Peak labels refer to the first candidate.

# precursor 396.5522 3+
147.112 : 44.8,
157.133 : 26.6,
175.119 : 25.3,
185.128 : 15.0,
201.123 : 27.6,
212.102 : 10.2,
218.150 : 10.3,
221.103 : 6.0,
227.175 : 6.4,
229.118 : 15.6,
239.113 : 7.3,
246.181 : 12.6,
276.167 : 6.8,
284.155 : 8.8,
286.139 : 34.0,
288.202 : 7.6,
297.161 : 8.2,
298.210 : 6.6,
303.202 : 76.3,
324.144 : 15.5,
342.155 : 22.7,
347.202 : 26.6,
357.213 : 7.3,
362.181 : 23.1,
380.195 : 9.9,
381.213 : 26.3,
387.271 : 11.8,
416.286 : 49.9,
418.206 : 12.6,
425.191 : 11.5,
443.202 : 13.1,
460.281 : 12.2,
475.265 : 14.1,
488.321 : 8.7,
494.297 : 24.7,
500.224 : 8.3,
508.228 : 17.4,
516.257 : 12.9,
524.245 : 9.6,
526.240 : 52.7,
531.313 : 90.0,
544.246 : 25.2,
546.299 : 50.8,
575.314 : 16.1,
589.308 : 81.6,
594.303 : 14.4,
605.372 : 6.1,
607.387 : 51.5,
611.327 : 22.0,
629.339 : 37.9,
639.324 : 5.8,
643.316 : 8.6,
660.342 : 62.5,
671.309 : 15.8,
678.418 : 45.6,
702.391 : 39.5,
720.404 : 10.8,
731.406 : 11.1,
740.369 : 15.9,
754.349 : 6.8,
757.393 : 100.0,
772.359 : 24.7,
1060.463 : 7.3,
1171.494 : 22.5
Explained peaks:
147.112,y(1)
246.181,y(2)
286.139,DIG internal
303.202,y(3)
324.144,b(3)-H2O
342.155,b(3)
416.286,y(4)
425.191,b(4)-H2O
443.202,b(4)
516.257,a(5)
526.240,b(5)-H2O
531.313,y(5)
544.246,b(5)
639.324,b(6)-H2O
754.349,b(7)-H2O
772.359,b(7)
Ranking:
* GFHTTIDIGVK: 99%
PTMs: none
Calculated mass: 1186.6346 Da
Mass error: +0.1 ppm
Share of listed intensity explained: 33%
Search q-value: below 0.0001
From protein: Calponin-3 (CNN3, Q15417)
Observed mass: 1186.635 Da
Stretches of unproven order: G1-H3

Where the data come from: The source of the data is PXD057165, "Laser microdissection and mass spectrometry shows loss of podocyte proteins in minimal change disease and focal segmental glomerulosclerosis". Sample: Homo sapiens. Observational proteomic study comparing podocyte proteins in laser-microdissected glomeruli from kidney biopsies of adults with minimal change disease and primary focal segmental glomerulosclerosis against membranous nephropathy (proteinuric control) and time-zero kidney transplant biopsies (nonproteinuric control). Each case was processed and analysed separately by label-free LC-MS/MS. Recorded for this sample: material: kidney glomeruli (laser-microdissected, FFPE biopsy); clinical group: membranous nephropathy. Digestion protease: trypsin. MS/MS acquired on Q Exactive.